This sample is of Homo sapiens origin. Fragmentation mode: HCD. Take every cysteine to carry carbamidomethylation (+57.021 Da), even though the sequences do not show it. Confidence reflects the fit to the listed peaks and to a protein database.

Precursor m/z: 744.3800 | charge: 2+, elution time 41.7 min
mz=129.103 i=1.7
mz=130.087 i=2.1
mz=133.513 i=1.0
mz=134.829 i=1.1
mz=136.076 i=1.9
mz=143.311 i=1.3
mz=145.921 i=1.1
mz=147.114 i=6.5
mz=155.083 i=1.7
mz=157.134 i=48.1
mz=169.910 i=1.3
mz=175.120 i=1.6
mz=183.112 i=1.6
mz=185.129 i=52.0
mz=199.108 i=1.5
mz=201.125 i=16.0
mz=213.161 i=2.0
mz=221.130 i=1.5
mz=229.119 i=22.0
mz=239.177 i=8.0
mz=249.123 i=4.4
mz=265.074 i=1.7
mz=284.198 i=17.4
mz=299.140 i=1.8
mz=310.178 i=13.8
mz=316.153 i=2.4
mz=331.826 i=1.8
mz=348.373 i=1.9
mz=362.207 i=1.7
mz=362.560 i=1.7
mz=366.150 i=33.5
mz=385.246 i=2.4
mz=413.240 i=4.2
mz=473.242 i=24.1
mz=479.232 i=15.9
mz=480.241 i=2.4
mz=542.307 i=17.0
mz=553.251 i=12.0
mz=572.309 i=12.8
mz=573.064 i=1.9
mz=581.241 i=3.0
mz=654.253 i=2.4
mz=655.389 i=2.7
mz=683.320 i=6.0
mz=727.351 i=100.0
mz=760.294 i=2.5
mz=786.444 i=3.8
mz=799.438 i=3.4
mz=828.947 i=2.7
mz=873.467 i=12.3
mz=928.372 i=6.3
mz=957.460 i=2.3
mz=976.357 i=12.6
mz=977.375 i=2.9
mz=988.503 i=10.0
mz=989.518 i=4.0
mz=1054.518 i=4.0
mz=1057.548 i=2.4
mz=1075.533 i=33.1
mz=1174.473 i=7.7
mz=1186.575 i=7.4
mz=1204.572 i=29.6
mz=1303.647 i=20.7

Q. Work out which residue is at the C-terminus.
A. K = lysine.

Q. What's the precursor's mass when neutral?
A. In daltons, 1486.745, from (m/z − 1.00728) × 2.

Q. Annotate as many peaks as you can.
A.
147.114  y1 +K
310.178  y2 +Y
473.242  y3 +Y
572.309  y4 +V
786.444  y6 +TI
873.467  y7 +S
988.503  y8 +D
1075.533  y9 +S
1204.572  y10 +E
1303.647  y11 +V
185.129  b2 +AI
284.198  b3 +V
413.240  b4 +E
129.103  y1-H2O
130.087  y1-NH3
1186.575  y10-H2O
157.134  a2
385.246  a4
201.125  internal-VE-CO
213.161  internal-IV
229.119  internal-VE
316.153  internal-VES
136.076  imm(Y)

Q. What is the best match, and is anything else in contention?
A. AIVESDSTIVYYK (90%)

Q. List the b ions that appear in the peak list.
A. b2, b3 and b4.

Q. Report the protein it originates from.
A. tRNA-splicing endonuclease subunit Sen15 (TSEN15, Q8WW01), residues 142 to 154.

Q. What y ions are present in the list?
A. y1, y2, y3, y4, y6, y7, y8, y9, y10 and y11.